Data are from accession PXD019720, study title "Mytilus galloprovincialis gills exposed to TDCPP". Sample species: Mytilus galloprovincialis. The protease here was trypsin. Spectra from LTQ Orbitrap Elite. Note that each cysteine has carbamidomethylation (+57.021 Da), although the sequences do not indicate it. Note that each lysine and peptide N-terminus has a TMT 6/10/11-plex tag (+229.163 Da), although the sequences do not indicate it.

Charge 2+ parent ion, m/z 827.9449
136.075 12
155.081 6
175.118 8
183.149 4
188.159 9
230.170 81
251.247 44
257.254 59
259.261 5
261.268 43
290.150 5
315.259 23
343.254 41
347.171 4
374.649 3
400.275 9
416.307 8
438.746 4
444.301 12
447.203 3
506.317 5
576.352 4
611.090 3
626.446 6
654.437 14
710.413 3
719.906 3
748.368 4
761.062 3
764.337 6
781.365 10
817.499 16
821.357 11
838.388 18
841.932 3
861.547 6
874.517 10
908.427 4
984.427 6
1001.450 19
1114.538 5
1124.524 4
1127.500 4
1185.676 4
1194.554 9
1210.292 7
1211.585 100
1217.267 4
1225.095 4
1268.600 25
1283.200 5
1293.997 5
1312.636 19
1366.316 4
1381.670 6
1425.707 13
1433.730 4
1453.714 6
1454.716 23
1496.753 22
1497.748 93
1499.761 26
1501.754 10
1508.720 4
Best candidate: LTPLYGPGYTGMR, 0.99
Elemental formula: C73[13C]4H120N17[15N]O20S
Theoretical neutral mass: 1653.8752 Da
Bond coverage: 7 of 12
From protein: Ubiquitin carboxyl-terminal hydrolase (MGAL_10B002486, A0A8B6DLY5)
Species: Mytilus galloprovincialis
Measured neutral mass: 1653.875 Da
Stretches of unproven order: P7-M12
Matched peaks: 136.075 -> imm(Y); 175.118 -> y1; 230.170 -> intact tag; 315.259 -> a1; 343.254 -> b1; 416.307 -> a2; 444.301 -> b2; 447.203 -> y4-NH3; 626.446 -> a4; 654.437 -> b4; 764.337 -> y7-NH3; 781.365 -> y7; 817.499 -> b5; 821.357 -> y8-NH3; 838.388 -> y8; 874.517 -> b6; 984.427 -> y9-NH3; 1001.450 -> y9; 1114.538 -> y10; 1194.554 -> y11-NH3; 1211.585 -> y11; 1312.636 -> y12